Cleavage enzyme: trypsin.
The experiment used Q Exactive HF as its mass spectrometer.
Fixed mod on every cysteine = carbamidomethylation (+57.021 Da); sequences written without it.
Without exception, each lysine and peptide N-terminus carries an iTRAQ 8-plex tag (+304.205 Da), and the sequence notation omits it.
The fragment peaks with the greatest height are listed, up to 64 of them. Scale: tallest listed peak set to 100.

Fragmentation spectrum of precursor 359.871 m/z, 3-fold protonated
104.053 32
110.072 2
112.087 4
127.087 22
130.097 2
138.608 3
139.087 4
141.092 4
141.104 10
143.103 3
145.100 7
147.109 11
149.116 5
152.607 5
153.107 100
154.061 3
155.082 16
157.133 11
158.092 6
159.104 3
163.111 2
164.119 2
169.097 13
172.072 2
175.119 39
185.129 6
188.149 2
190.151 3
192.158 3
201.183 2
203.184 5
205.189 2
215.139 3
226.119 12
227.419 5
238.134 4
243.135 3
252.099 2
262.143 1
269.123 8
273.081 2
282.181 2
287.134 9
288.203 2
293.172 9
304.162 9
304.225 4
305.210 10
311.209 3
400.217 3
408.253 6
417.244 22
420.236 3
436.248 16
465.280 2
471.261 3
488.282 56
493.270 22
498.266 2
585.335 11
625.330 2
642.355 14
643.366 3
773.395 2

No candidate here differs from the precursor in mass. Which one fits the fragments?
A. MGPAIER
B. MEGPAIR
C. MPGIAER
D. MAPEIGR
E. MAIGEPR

Candidate A, MGPAIER.

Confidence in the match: 95%
Labelled peaks: imm M at 104.053, imm R-NH3 at 112.087, internal GP-CO at 127.087, internal GP at 155.082, internal AI-CO at 157.133, y1-NH3 at 158.092, internal PA at 169.097, y1 at 175.119, internal AI at 185.129, internal IE-CO at 215.139, internal GPA at 226.119, internal IE at 243.135, internal PAI at 282.181, y2-NH3 at 287.134, y5++ at 293.172, y2 at 304.162, intact tag at 305.210, y3-NH3 at 400.217, a1 at 408.253, y3 at 417.244, b1 at 436.248, a2 at 465.280, y4-NH3 at 471.261, y4 at 488.282, b2 at 493.270, y5 at 585.335, y6-NH3 at 625.330, y6 at 642.355